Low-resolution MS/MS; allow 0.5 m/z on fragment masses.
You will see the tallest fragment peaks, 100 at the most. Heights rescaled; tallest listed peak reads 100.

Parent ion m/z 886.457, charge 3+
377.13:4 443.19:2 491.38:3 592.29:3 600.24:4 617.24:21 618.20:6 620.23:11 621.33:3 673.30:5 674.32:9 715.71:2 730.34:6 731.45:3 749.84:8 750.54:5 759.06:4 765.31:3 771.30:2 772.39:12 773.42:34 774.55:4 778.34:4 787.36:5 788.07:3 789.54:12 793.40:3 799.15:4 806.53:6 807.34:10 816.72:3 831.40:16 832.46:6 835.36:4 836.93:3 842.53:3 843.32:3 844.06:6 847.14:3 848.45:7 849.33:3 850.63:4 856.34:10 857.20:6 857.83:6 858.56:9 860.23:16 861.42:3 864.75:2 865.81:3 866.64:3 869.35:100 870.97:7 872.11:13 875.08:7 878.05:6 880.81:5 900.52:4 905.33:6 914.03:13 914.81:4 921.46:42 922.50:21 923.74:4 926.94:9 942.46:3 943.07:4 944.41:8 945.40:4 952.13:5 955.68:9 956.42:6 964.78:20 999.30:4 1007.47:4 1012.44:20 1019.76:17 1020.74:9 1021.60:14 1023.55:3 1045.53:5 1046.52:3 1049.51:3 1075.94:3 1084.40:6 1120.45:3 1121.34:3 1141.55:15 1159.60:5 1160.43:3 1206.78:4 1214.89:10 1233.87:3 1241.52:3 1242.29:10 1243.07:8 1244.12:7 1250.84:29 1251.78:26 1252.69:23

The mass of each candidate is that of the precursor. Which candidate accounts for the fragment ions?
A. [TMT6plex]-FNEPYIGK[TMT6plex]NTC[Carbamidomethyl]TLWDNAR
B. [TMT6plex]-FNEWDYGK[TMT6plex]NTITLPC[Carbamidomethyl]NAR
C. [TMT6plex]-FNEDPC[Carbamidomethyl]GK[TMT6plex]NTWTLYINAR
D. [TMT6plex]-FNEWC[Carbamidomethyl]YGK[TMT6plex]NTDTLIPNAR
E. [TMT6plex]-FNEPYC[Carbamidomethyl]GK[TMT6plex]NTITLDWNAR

B: [TMT6plex]-FNEWDYGK[TMT6plex]NTITLPC[Carbamidomethyl]NAR.

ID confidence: 0.99
Marked peaks:
617.24: y5
730.34: y6
831.40: y7
944.41: y8
1045.53: y9
1159.60: y10
869.35: y13++
926.94: y14++
1019.76: y15++
377.13: b1
620.23: b3
921.46: b5
1141.55: b7
807.34: b9++
914.03: b11++
964.78: b12++
1242.29: b17++
955.68: b12-H2O++
592.29: a3
749.84: b8++ or y11-H2O++
618.20: y5 isotope
621.33: b3 isotope
731.45: y6 isotope
832.46: y7 isotope
922.50: b5 isotope
945.40: y8 isotope
1046.52: y9 isotope
1160.43: y10 isotope